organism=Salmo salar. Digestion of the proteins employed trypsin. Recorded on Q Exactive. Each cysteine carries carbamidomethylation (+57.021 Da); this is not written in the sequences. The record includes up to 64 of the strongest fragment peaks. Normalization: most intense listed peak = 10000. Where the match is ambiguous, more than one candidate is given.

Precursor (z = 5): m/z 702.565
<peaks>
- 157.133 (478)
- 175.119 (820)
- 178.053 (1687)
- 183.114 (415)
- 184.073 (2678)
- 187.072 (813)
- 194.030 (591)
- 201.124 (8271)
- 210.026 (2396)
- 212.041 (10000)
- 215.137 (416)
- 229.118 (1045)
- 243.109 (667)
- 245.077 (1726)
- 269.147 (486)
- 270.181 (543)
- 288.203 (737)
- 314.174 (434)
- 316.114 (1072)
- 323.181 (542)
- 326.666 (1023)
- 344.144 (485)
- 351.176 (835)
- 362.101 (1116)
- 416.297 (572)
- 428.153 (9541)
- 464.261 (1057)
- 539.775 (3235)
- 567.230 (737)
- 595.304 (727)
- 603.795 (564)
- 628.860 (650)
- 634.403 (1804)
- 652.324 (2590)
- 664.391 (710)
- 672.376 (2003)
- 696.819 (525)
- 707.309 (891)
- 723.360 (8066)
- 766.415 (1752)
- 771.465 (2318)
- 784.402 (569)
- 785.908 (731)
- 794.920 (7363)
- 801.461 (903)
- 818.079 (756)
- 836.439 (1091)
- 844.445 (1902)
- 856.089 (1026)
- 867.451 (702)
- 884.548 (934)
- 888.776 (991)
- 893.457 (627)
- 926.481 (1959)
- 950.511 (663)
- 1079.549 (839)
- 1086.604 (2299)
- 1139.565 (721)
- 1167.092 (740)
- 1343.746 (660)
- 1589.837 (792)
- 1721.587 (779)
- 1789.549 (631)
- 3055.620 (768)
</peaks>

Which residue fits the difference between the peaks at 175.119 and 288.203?
Peak-to-peak difference 113.084; matches leucine or isoleucine (L/I), residue mass 113.084.

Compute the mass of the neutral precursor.
It comes to 3507.789 Da, via (m/z − 1.00728) × 5.

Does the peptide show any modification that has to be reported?
Negative.

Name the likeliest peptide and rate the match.
HGGVIMGAIGNAVGLMDDLVGGMSGLSDLHAFKLR
Match confidence: 99%
Other candidates: none

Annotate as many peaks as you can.
175.12 y1, 183.11 internal LS-18, 201.12 internal LS, 229.12 internal DL, 243.11 internal GNA, 270.18 internal GVI, 288.20 y2, 323.18 a4, 326.67 b7(2+), 344.14 internal DDL, 351.18 b4, 362.10 internal MDD, 416.30 y3, 464.26 b5, 539.78 b12(2+), 595.30 b6, 628.86 y11(2+), 634.40 y5, 652.32 b7, 672.38 y12(2+), 723.36 b8, 766.42 y14(2+), 771.47 y6, 785.91 y15-18(2+), 794.92 y15(2+), 836.44 b9, 844.45 y16(2+), 884.55 y7, 893.46 b10, 1086.60 y9, 1343.75 y12

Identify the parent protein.
Hemoglobin subunit alpha (hba, P11251), residues 60 to 94.

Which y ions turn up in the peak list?
y1, y2, y3, y5, y6, y7, y9, y11, y12, y14, y15 and y16.

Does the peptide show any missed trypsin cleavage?
Missed after K33; count 1.

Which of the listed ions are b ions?
b4, b5, b6, b7, b8, b9, b10 and b12.